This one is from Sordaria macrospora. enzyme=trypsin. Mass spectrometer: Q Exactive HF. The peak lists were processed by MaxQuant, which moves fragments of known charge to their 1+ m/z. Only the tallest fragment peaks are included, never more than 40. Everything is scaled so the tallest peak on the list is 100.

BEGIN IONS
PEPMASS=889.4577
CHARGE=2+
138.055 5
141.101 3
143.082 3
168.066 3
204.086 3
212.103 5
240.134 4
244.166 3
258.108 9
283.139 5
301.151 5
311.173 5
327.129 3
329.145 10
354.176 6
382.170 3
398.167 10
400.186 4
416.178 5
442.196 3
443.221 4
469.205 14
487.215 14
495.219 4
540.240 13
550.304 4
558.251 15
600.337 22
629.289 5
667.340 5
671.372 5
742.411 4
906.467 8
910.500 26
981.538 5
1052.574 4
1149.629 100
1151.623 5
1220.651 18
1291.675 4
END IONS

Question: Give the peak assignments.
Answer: 244.166: y2 +PK; 600.337: y6; 671.372: y7 +A; 742.411: y8 +A; 910.500: y10 +PA; 981.538: y11 +A; 1052.574: y12 +A; 1149.629: y13 +P; 143.082: b2 +AA; 258.108: b3 +D; 329.145: b4 +A; 416.178: b5 +S; 487.215: b6 +A; 558.251: b7 +A; 629.289: b8 +A; 398.167: b5-H2O; 469.205: b6-H2O; 540.240: b7-H2O; 301.151: a4; 240.134: int AAP; 311.173: int AAAP

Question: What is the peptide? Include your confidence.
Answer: AADASAAAPAAPAAAPTSAPK
Estimated confidence: very strong

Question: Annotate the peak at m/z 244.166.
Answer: The signal at m/z 244.166 is annotated y2: the last 2 residues (PK), charge 1+.

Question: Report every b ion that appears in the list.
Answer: b2, b3, b4, b5, b6, b7 and b8.

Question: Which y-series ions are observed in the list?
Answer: y2, y6, y7, y8, y10, y11, y12 and y13.

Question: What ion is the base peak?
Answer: The peak at m/z 1149.629 is the ion y13, which here means the last 13 residues (PAAPAAAPTSAPK), charge 1+.